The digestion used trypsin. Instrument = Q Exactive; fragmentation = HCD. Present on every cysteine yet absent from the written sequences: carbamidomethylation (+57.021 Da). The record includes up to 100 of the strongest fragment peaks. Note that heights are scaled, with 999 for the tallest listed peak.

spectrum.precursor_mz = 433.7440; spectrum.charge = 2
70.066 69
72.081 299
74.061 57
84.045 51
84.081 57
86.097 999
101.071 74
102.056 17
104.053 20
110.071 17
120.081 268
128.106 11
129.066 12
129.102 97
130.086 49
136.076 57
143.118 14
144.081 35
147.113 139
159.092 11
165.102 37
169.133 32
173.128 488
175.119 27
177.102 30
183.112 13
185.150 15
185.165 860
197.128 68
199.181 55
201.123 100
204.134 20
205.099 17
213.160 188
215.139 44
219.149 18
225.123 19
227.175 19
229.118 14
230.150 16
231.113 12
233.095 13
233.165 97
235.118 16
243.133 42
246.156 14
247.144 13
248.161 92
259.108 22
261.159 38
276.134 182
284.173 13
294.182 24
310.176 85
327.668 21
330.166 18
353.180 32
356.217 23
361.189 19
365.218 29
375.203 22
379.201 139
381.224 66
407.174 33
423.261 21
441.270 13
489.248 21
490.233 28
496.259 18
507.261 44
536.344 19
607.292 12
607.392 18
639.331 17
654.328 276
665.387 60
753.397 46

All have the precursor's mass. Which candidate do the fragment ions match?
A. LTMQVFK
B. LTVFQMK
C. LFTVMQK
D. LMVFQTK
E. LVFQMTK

Chosen: E (LVFQMTK).

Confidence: 0.99
Ion assignments: V immonium (72.081), T immonium (74.061), Q-NH3 immonium (84.045), K-NH3 immonium (84.081), L/I immonium (86.097), Q immonium (101.071), M immonium (104.053), F immonium (120.081), y1-H2O+ (129.102), y1-NH3+ (130.086), y1+ (147.113), a2+ (185.165), MT-CO internal (205.099), b2+ (213.160), VF-CO internal (219.149), y2-H2O+ (230.150), MT internal (233.095), VF internal (247.144), y2+ (248.161), FQ internal (276.134), y5++ (327.668), y3-H2O+ (361.189), VFQ internal (375.203), y3+ (379.201), FQM internal (407.174), y4-H2O+ (489.248), y4-NH3+ (490.233), y4+ (507.261), y5+ (654.328), y6+ (753.397)
Likely also present: TVELLYK, 2+, precursor 433.26. Ions: b2+ (201.123), y2+ (310.176), b3+ (330.166), y3+ (423.261), y4+ (536.344), y5+ (665.387)